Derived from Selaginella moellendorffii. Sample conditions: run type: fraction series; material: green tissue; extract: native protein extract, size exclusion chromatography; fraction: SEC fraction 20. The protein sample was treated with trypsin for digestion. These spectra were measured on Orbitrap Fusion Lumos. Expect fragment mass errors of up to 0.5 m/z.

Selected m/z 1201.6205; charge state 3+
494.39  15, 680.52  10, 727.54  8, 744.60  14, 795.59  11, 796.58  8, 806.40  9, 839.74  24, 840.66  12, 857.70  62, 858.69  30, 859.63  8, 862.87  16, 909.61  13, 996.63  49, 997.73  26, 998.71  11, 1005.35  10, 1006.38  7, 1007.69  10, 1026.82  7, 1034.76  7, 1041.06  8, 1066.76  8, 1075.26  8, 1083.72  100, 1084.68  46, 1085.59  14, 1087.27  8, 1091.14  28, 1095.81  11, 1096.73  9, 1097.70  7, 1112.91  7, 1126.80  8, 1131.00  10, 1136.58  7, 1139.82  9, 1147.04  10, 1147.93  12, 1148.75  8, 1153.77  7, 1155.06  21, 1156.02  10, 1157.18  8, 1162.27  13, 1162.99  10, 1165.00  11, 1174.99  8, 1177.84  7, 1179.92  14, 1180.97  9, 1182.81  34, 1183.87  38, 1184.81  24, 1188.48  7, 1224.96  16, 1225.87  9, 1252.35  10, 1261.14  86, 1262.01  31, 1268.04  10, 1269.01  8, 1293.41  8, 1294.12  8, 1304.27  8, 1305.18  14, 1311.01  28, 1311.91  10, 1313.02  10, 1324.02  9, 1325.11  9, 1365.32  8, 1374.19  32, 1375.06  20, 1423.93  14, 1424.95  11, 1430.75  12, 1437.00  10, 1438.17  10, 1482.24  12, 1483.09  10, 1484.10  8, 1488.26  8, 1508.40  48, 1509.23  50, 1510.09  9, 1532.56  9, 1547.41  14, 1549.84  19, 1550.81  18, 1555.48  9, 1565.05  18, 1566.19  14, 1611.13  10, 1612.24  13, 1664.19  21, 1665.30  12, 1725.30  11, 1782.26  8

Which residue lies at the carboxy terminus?
Lysine, K.

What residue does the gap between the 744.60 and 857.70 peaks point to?
Subtraction gives 113.10, which matches the residue mass of leucine or isoleucine (L/I) (113.08).

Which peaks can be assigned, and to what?
494.39 (y4) | 680.52 (y6) | 727.54 (b8-NH3) | 744.60 (b8) | 795.59 (y7) | 839.74 (b9-H2O) | 857.70 (b9) | 858.69 (b9 M+1) | 862.87 (b17++) | 909.61 (y8) | 996.63 (y9) | 997.73 (y9 M+1) | 1083.72 (y10) | 1084.68 (y10 M+1) | 1126.80 (a12) | 1182.81 (y11) | 1261.14 (b24++) | 1268.04 (b13) | 1269.01 (b13 M+1) | 1423.93 (y13) | 1424.95 (y13 M+1) | 1532.56 (y28++) | 1555.48 (b30++) | 1611.13 (b16)

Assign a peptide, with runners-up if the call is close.
IQGIGAGFIPSILDVEILDEVIQVSSNDSVEM(ox)AK
Probability: 0.99